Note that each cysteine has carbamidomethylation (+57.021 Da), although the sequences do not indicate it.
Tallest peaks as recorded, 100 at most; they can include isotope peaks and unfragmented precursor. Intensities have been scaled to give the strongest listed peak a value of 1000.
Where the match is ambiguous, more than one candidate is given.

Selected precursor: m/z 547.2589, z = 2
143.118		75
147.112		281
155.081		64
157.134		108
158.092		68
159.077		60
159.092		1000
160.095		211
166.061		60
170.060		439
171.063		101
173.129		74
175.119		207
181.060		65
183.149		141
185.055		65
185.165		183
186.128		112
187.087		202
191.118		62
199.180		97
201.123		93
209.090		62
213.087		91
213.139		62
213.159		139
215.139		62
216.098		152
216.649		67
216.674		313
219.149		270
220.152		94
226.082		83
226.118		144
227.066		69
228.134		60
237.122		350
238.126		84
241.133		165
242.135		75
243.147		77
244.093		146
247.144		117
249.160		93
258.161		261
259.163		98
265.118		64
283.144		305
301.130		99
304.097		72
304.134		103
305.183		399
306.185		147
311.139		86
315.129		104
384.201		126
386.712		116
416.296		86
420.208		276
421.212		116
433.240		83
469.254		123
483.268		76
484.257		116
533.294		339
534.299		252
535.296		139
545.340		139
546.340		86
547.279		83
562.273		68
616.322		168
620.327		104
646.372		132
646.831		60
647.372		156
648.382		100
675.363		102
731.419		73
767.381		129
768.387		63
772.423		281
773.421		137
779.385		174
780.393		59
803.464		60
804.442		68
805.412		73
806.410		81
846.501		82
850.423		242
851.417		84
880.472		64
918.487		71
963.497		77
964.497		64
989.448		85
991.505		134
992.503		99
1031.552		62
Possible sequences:
#1 NEAYFFFR: 90%
Mods: none | Theoretical neutral mass: 1092.5029 Da | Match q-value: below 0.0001 | Protein match: Immunoglobulin superfamily member 1 (IGSF1, A0AAA9SNC4) | Residues: 319-326 | Protein's organism: Bos taurus | Residues the ladder does not order: N1-E2
Peaks accounted for:
- 175.12: y1
- 469.25: y3
- 616.32: y4
- 779.39: y5
- 850.42: y6
- 244.09: b2
- 315.13: b3
- 158.09: y1-17
- 226.08: b2-18
- 227.07: b2-17
- 216.10: a2
- 780.39: y5 isotope

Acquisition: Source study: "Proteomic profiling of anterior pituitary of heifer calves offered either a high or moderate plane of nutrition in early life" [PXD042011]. Organism: Bos taurus. Sample conditions: material: anterior pituitary; treatment: high plane of nutrition; time: 21 weeks of age. Enzyme used for proteolysis: trypsin. How were the spectra acquired? On Q Exactive HF, using HCD.